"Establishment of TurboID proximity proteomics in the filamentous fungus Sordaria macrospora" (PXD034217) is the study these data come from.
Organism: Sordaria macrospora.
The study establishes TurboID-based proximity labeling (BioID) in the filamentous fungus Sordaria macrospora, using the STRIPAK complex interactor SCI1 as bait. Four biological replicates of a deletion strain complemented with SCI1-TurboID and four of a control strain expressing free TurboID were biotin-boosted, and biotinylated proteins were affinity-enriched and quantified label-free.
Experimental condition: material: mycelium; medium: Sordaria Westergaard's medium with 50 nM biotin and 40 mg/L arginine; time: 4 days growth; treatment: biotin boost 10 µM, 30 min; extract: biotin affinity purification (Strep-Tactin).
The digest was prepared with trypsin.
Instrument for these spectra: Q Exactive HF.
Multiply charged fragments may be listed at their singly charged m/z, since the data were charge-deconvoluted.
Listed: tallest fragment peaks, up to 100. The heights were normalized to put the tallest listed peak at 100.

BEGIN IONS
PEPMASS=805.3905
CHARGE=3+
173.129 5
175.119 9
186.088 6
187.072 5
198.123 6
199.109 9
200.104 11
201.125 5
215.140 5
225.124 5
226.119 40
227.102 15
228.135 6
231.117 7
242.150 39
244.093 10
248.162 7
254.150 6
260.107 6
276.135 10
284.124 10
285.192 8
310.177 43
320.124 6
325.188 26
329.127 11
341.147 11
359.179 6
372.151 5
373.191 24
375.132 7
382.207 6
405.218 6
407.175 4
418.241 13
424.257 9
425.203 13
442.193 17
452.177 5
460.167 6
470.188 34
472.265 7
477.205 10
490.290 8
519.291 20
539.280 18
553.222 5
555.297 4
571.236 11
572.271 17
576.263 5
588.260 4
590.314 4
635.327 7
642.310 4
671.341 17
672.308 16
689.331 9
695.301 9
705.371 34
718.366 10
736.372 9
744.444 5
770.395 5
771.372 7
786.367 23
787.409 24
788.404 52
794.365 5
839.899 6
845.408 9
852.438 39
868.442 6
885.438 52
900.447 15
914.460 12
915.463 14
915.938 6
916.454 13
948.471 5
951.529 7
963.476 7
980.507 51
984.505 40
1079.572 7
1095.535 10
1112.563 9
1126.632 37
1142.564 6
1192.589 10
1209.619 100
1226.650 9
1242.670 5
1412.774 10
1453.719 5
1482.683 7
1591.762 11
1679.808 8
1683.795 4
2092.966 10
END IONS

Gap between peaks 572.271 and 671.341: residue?
For a gap of 99.070, the match is valine (V), with residue mass 99.068.

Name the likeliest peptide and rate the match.
LQMVYTPEGGEPQVVDVFDYK - 0.99

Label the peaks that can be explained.
y2+ 310.177 | y3+ 425.203 | y4+ 572.271 | y5+ 671.341 | y6+ 786.367 | y7+ 885.438 | y8+ 984.505 | y9+ 1112.563 | y10+ 1209.619 | y15++ 839.899 | b2+ 242.150 | b3+ 373.191 | b5+ 635.327 | b6+ 736.372 | y9-NH3+ 1095.535 | y10-NH3+ 1192.589 | b2-NH3+ 225.124 | b6-H2O+ 718.366 | EGG internal 244.093 | PEG internal 284.124 | PQV internal 325.188 | PEGG internal 341.147 | PQVV internal 424.257 | PEGGE internal 470.188 | PQVVD internal 539.280